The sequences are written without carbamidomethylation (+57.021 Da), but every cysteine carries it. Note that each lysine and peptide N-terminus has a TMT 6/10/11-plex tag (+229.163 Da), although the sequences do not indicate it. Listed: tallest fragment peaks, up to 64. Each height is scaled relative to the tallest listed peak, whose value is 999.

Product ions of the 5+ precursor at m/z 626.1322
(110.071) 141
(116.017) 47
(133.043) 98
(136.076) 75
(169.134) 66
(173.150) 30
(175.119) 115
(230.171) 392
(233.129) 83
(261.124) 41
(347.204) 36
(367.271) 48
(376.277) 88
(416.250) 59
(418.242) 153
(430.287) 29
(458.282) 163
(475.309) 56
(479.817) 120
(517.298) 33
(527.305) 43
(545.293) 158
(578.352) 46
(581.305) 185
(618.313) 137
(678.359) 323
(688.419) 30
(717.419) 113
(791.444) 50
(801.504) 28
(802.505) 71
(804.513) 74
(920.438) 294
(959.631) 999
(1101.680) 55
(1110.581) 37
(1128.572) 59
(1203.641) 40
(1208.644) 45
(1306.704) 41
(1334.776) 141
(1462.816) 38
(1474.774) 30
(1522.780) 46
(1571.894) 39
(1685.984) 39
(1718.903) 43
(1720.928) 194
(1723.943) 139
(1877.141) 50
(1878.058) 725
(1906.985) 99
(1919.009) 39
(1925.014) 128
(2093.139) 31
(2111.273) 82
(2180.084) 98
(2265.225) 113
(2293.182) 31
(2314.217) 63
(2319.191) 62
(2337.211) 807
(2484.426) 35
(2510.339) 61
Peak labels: y(1) = 175.12; y(3) = 347.20; y(4) = 418.24; y(5) = 581.31; y(6) = 678.36; y(7) = 791.44; y(11) = 1203.64; y(13) = 1474.77; y(17) = 1919.01; b(2) = 458.28; b(3) = 618.31; b(8) = 1208.64; b(14)-NH3 = 1906.99; b(18)-NH3 = 2319.19; a(2) = 430.29; imm(H) = 110.07; imm(C(cam)) = 133.04; imm(Y) = 136.08; cleaved tag = 230.17
Peptide call: EVCPVTHRPALYRDPVTDIPYATAR (prob. 90%)
Modifications: only the fixed ones
Elemental formula: C136[13C]4H221N38[15N]O40S
Calculated mass: 3125.6283 Da
Precursor mass error: -1.2 ppm
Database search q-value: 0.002
Taxon: Homo sapiens
Order not fixed by the main ion series: E1-V2, P4-R8, P9-Y12, R13-D14, P15-D18, T23-A24

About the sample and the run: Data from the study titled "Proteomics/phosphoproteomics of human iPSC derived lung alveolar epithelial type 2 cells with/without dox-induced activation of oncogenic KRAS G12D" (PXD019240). The sample was obtained from Homo sapiens. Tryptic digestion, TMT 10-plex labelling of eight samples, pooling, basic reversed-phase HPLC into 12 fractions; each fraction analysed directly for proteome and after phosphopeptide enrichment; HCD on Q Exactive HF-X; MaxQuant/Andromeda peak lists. Proteins were digested with trypsin. Acquisition instrument: Q Exactive HF-X. Fragments with a clear isotope pattern were recalculated as singly charged ions.